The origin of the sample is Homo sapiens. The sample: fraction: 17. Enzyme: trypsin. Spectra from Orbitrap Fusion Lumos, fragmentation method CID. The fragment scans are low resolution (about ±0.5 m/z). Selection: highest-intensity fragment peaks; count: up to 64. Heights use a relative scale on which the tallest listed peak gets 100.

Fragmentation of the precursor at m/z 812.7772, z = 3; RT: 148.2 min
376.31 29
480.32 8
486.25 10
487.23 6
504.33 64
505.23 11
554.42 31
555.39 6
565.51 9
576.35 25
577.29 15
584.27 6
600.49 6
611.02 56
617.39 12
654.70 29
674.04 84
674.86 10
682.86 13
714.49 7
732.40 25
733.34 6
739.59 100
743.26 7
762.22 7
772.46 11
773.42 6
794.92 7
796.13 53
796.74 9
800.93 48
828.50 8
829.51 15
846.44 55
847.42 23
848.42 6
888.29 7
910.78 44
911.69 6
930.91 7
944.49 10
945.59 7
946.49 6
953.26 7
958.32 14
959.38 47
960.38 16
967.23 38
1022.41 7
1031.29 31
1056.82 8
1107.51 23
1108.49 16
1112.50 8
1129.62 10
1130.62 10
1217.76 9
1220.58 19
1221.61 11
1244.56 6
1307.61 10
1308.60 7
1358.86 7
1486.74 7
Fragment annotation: 376.31 = y1, 504.33 = y2, 617.39 = y3, 732.40 = y4, 846.44 = y5, 959.38 = y6, 480.32 = y6++, 1129.62 = y8, 565.51 = y8++, 930.91 = y15++, 576.35 = b4, 772.46 = b6, 944.49 = b8, 1107.51 = b9, 554.42 = b9++, 1220.58 = b10, 611.02 = b10++, 1307.61 = b11, 654.70 = b11++, 682.86 = b12++, 739.59 = b13++, 796.13 = b14++, 910.78 = b16++, 967.23 = b17++, 1031.29 = b18++, 486.25 = y2-H2O, 714.49 = y4-H2O, 828.50 = y5-H2O, 829.51 = y5-NH3, 674.04 = b12-H2O++, 505.23 = y2 iso1, 733.34 = y4 iso1, 773.42 = b6 iso1, 847.42 = y5 iso1, 945.59 = b8 iso1, 960.38 = y6 iso1, 1108.49 = b9 iso1, 1221.61 = b10 iso1, 1308.60 = b11 iso1
Suggested sequence: [+229.1629]-GSAMPVDGYISGLLNDIQK[+229.1629] (firm)
PTMs: a TMT 6/10/11-plex tag on the N-terminus and a TMT 6/10/11-plex tag on K19
Chemical formula: C102[13C]8H180N24[15N]2O33S
Calculated mass: 2435.3136 Da
Intensity explained: 81%
Bond coverage: 13 of 18
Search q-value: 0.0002
Taxon: Homo sapiens
Observed mass: 2435.310 Da
Order taken from the database: G1-M4, P5-V6, D7-G8